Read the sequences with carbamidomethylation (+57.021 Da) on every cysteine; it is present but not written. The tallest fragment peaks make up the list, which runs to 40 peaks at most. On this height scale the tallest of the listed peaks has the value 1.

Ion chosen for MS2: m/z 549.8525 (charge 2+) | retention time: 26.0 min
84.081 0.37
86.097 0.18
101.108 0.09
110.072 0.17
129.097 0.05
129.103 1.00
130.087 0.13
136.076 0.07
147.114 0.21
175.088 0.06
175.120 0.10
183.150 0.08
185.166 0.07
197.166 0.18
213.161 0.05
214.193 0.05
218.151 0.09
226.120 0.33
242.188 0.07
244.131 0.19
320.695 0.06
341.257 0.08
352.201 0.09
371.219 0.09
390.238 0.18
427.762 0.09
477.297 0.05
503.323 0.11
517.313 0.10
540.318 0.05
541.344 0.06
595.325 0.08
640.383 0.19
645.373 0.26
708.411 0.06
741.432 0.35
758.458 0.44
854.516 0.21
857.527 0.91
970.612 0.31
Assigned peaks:
* 175.120 = y1
* 517.313 = y4
* 645.373 = y5
* 758.458 = y6
* 857.527 = y7
* 970.612 = y8
* 242.188 = b2
* 341.257 = b3
* 741.432 = y6-NH3
* 371.219 = y6-NH3^2
* 477.297 = y8-NH3^2
* 101.108 = a1
* 214.193 = a2
* 541.344 = prec-NH3^2
* 185.166 = internal IV-CO
* 213.161 = internal IV
* 84.081 = imm(K-NH3)
* 86.097 = imm(L/I)
First choice: KIVIQTIQR
How sure: 0.99
Close rivals: none found
PTMs: none; Calculated mass: 1097.6921 Da; Mass error: -1.5 ppm; Intensity explained: 50%; Backbone bonds with an ion: 6 of 8; From protein: Ribonuclease Y (rny, A0A2M8TSH2); Protein positions: 184-192; Precursor neutral mass: 1097.690 Da; Stretches of unproven order: T6-Q8
Probable co-eluting peptide: GSVLTHITAAK (2+), giving y1 147.114, y2 218.151, b3 244.131, y4 390.238, y5 503.323, b6 595.325, y6 640.383, b7 708.411, y8 854.516

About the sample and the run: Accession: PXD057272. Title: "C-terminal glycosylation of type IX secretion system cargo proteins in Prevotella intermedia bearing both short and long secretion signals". The sample was sourced from Prevotella intermedia ATCC 25611 = DSM 20706. Conditions of this sample: strain: ATCC 25611; medium: brain-heart infusion and tryptic soy broth with hemin, vitamin K and cysteine; time: 24 h growth. The enzyme used for digestion was trypsin. Spectra from Orbitrap Fusion Lumos.